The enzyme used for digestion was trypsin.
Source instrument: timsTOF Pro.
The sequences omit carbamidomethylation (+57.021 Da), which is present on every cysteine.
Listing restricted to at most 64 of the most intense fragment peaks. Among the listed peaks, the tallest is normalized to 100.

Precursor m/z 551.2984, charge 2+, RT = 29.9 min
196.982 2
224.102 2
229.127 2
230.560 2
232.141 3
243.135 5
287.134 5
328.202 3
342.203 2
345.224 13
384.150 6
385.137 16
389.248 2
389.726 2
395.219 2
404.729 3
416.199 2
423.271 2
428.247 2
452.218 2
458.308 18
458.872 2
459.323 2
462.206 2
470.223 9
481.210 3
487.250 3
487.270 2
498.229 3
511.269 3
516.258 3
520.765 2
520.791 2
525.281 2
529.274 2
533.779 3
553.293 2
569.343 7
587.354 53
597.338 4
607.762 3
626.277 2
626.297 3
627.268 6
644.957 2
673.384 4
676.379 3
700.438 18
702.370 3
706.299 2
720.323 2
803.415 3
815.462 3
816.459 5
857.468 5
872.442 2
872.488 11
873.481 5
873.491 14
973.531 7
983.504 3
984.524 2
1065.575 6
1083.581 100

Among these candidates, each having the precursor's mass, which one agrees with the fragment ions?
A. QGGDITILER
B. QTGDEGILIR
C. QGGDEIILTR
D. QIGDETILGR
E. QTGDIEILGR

E fits best. The b and y ions that match come to 2 for A, 6 for B, 3 for C, 6 for D and 10 for E.

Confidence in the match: 99%
Peak identities:
  232.141 y2
  243.135 int(IE)
  287.134 b3
  328.202 y3-NH3
  342.203 y6-NH3(2+)
  345.224 y3
  384.150 b4-H2O
  385.137 b4-NH3
  458.308 y4
  487.270 y9(2+)
  569.343 y5-H2O
  587.354 y5
  626.277 b6-H2O
  627.268 b6-NH3
  700.438 y6
  815.462 y7
  872.488 y8
  973.531 y9